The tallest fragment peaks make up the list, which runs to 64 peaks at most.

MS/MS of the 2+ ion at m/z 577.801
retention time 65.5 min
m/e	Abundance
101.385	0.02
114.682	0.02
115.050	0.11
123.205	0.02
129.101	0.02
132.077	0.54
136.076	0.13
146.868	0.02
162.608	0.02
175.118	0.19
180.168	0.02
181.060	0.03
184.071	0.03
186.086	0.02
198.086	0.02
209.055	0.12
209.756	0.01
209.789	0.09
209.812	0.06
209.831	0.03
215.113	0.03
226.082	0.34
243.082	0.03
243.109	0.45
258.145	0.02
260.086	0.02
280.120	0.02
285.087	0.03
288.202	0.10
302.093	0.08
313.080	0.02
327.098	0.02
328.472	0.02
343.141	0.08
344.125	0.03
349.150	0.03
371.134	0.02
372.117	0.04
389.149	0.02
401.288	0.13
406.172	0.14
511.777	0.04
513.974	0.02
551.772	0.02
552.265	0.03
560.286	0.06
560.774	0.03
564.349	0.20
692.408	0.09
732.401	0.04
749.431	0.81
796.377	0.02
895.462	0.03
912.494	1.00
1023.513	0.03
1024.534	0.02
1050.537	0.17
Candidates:
1. NQYGQYLLR	almost certain, 99%
Modifications: none | Elemental formula: C52H79N15O15 | Explained intensity: 65% | Bonds covered: 7 of 8 | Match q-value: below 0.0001 | Protein match: Glucose-1-phosphate thymidylyltransferase (BSQ49_04010, A0A3Q8C975) | Order not fixed by the main ion series: N1-Q2
Annotation: 175.118 -> y1 | 288.202 -> y2 | 401.288 -> y3 | 564.349 -> y4 | 692.408 -> y5 | 749.431 -> y6 | 912.494 -> y7 | 243.109 -> b2 | 406.172 -> b3 | 732.401 -> y6-17 | 895.462 -> y7-17 | 226.082 -> b2-17 | 389.149 -> b3-17 | 215.113 -> a2 | 186.086 -> internal GQ | 349.150 -> internal QYG | 136.076 -> Y immonium

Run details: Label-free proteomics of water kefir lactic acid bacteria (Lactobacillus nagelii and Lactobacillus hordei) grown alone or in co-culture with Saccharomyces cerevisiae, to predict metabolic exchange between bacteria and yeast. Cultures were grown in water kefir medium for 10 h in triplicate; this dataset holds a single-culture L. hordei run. Sample conditions: organism: Liquorilactobacillus hordei; strain: TMW 1.1822; material: whole culture cells; treatment: none (single culture); time: 10 hour; medium: water kefir medium. Enzyme used for proteolysis: trypsin. MS instrument: Q Exactive HF | fragmentation: HCD.